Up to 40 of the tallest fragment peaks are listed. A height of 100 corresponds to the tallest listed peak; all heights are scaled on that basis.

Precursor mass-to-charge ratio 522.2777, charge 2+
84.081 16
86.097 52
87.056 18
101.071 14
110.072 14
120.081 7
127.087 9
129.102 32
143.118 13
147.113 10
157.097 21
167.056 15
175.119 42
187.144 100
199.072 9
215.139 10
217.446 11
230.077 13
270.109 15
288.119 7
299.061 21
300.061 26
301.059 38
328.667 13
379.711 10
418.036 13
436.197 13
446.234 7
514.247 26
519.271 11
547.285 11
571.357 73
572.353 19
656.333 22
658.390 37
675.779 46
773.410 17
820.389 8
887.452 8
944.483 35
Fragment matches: 86.097 -> immonium L/I; 87.056 -> immonium N; 129.102 -> a2; 157.097 -> b2; 175.119 -> y1; 571.357 -> y5; 658.390 -> y6; 773.410 -> y7; 887.452 -> y8; 944.483 -> y9
Best candidate: VGNDSPSLVR
Estimated probability: 99%
Other candidates: none
Intensity explained: 38%
Bond coverage: 6 of 9
Protein: PSMD12/CSN4-like N-terminal domain-containing protein (CAUS1442_LOCUS7524, A0A7R9WU21)
Protein's organism: Craspedostauros australis
Observed mass: 1042.541 Da

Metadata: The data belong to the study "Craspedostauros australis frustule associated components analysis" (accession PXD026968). Source species: Craspedostauros australis. Sample details: material: frustule (cell wall) extract. Protein cleavage by trypsin. The mass spectrometer used for acquisition was Q Exactive HF.